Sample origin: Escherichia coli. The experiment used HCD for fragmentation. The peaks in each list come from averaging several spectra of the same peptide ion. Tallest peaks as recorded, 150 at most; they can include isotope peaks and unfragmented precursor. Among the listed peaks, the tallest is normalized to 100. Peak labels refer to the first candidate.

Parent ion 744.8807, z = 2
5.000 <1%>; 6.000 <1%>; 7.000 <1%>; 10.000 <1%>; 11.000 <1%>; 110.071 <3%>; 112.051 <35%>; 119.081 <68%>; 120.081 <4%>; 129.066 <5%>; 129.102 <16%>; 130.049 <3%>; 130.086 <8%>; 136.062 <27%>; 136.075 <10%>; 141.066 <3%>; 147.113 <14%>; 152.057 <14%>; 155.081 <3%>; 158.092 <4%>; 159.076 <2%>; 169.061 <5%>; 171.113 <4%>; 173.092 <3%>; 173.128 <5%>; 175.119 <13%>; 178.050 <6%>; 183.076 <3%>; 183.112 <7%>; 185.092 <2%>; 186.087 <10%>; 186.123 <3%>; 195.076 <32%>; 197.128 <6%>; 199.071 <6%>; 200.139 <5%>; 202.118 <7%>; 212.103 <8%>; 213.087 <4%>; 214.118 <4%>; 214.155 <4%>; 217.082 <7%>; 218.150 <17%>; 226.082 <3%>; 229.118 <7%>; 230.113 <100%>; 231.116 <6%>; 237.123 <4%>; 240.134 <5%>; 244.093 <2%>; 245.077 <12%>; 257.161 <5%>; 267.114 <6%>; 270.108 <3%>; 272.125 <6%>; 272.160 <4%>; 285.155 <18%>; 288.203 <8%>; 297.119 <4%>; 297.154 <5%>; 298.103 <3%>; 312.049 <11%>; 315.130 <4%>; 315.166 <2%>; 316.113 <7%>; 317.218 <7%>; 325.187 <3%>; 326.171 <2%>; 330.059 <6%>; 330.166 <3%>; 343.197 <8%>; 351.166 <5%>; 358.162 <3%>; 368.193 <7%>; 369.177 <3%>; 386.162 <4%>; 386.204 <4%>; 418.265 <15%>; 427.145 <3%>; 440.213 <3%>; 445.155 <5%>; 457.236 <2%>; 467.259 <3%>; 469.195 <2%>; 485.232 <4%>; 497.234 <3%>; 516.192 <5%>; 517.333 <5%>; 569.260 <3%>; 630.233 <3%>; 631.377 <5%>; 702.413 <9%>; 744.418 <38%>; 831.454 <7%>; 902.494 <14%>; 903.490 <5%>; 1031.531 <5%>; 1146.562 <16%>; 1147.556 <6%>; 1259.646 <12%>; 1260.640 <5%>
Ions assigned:
y1	147.113
y2	218.150
y3	317.218
y4	418.265
y5	517.333
y6	631.377
y7	702.413
y8	831.454
y9	902.494
y10	1031.531
y11	1146.562
y12	1259.646
b2	230.113
b3	343.197
y1-18	129.102
y1-17	130.086
y2-18	200.139
b2-18	212.103
b2-17	213.087
b3-18	325.187
b3-17	326.171
b4-18	440.213
b5-18	569.260
a2	202.118
int AEA	272.125
int TVA	272.160
int ANV	285.155
int EAN-18	297.119
int NVT-18	297.154
int N(+0.98)EA-18	298.103
int EAN	315.130
int NVT	315.166
int N(+0.98)EA	316.113
int LN(+0.98)E	358.162
int AEAN	386.162
int ANVT	386.204
int N(+0.98)EAE	445.155
b2 iso1	231.116
y9 iso1	903.490
y11 iso1	1147.556
y12 iso1	1260.640
Candidate peptides: {"TQLN(+0.98)EAEANVTVAK": "very strong"}
Modified residues: deamidation on N4
Intensity explained: 46%
Bond coverage: 12 of 13
Protein match: Multidrug resistance protein MdtE (mdtE, P37636)
Residues whose order the peaks leave open: T1-Q2